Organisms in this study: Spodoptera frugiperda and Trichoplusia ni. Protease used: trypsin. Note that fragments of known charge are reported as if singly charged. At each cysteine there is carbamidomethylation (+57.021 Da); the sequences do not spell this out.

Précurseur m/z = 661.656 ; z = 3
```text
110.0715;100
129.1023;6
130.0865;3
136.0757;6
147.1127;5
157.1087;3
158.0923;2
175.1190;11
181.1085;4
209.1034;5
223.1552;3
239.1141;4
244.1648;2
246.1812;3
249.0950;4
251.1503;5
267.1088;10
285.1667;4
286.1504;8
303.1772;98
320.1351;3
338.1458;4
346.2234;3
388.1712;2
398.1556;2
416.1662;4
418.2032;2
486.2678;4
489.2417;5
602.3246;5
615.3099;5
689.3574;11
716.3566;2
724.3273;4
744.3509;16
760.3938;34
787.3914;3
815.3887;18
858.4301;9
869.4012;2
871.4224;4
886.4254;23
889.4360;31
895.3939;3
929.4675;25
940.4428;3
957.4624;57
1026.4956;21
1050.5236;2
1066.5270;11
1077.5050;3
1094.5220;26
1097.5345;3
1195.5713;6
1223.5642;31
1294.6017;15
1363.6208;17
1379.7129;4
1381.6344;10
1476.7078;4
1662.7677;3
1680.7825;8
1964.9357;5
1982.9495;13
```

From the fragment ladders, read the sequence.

The precursor at m/z 661.656 with charge 3+ has a neutral mass of 1981.946 Da.

The y ladder begins at 19.018 (water plus a proton) and is read from the C-terminus:
y1 175.1190: +156.1012 = R
y2 303.1772: +128.0582 = Q
y3 418.2032: +115.0260 = D
y4 489.2417: +71.0385 = A
y5 602.3246: +113.0829 = L/I
y6 689.3574: +87.0328 = S
y7 760.3938: +71.0364 = A
y8 889.4360: +129.0422 = E
y9 1026.4956: +137.0596 = H
y10 1097.5345: +71.0389 = A
Step from the last y ion to MH+: 885.42 = an unread stretch

b ladder as read from the N-terminus, with a proton (1.007) as the base:
b ion 486.2678: +485.2605 = an unread stretch
b ion 615.3099: +129.0421 = E
b ion 744.3509: +129.0410 = E
b ion 815.3887: +71.0378 = A
b ion 886.4254: +71.0367 = A
b ion 957.4624: +71.0370 = A
b ion 1094.5220: +137.0596 = H
b ion 1223.5642: +129.0422 = E
b ion 1294.6017: +71.0375 = A
b ion 1381.6344: +87.0327 = S
b ion 1680.7825: +299.1481 = perhaps L/I + W (order unknown)
The gap from the last b ion to the whole peptide (MH+, less water) is 284.16, which corresponds to perhaps Q + R (order unknown)

Partial sequence: {485.2605}EEAAAHEASLADQR. Each L may be isoleucine.

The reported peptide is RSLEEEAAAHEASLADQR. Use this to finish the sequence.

485.2605 Da is RSLE, whose residues add up to 485.260.
The whole peptide comes to 1981.945 Da, against 1981.946 measured.

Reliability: very strong
Ion assignments:
m/z 110.0715: imm H
m/z 157.1087: y1-H2O+
m/z 158.0923: y1-NH3+
m/z 175.1190: y1+
m/z 181.1085: internal AH-CO
m/z 209.1034: internal AH
m/z 239.1141: internal HE-CO
m/z 267.1088: internal HE
m/z 285.1667: y2-H2O+
m/z 286.1504: y2-NH3+
m/z 303.1772: y2+
m/z 320.1351: internal AHE-H2O
m/z 338.1458: internal AHE
m/z 418.2032: y3+
m/z 486.2678: b4+
m/z 489.2417: y4+
m/z 602.3246: y5+
m/z 615.3099: b5+
m/z 689.3574: y6+
m/z 716.3566: a6+
m/z 744.3509: b6+
m/z 760.3938: y7+
m/z 787.3914: a7+
m/z 815.3887: b7+
m/z 858.4301: a8+
m/z 869.4012: b8-NH3+
m/z 871.4224: y8-H2O+
m/z 886.4254: b8+
m/z 889.4360: y8+
m/z 929.4675: a9+
m/z 940.4428: b9-NH3+
m/z 957.4624: b9+
m/z 1026.4956: y9+
m/z 1066.5270: a10+
m/z 1077.5050: b10-NH3+
m/z 1094.5220: b10+
m/z 1097.5345: y10+
m/z 1195.5713: a11+
m/z 1223.5642: b11+
m/z 1294.6017: b12+
m/z 1363.6208: b13-H2O+
m/z 1381.6344: b13+
m/z 1476.7078: b14-H2O+
m/z 1662.7677: b16-H2O+
m/z 1680.7825: b16+
m/z 1982.9495: prec+